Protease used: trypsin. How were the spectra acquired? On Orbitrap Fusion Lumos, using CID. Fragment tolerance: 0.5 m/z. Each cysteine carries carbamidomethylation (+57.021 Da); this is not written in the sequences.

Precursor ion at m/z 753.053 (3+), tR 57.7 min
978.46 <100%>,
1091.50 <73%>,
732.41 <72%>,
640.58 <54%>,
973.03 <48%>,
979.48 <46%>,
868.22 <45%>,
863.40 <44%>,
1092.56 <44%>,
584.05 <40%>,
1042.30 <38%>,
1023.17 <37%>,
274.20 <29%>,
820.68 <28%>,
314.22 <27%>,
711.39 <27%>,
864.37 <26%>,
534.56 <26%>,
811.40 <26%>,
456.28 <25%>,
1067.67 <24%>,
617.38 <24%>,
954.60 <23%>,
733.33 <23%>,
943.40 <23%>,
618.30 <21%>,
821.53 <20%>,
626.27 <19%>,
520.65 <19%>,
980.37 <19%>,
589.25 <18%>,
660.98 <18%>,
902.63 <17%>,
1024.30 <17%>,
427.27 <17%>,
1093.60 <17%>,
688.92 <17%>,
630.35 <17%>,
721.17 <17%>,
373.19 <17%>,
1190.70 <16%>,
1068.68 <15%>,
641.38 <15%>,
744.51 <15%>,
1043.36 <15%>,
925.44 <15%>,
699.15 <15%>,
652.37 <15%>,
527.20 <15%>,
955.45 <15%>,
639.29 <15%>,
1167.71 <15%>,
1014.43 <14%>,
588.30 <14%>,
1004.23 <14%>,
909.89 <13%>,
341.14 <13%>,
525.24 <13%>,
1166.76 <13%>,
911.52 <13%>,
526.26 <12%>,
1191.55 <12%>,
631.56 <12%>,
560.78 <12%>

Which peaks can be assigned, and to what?
| m/z | ion |
|---|---|
| 274.20 | y2+ |
| 373.19 | y3+ |
| 617.38 | y5+ |
| 732.41 | y6+ |
| 863.40 | y7+ |
| 978.46 | y8+ |
| 1091.50 | y9+ |
| 1190.70 | y10+ |
| 652.37 | y11++ |
| 1023.17 | y18++ |
| 314.22 | b3+ |
| 954.60 | b9+ |
| 1067.67 | b10+ |
| 534.56 | b10++ |
| 1166.76 | b11+ |
| 584.05 | b11++ |
| 640.58 | b12++ |
| 1042.30 | b19++ |
| 688.92 | b13-H2O++ |
| 733.33 | y6+ isotope |
| 864.37 | y7+ isotope |
| 955.45 | b9+ isotope |
| 979.48 | y8+ isotope |
| 1068.68 | b10+ isotope |
| 1092.56 | y9+ isotope |
| 1191.55 | y10+ isotope |

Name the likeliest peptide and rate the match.
LVTPDKDGQIVLDMDDEVVR
Est. probability: 0.99
Could also be: nothing close

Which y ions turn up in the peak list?
y2, y3, y5, y6, y7, y8, y9, y10, y11 and y18.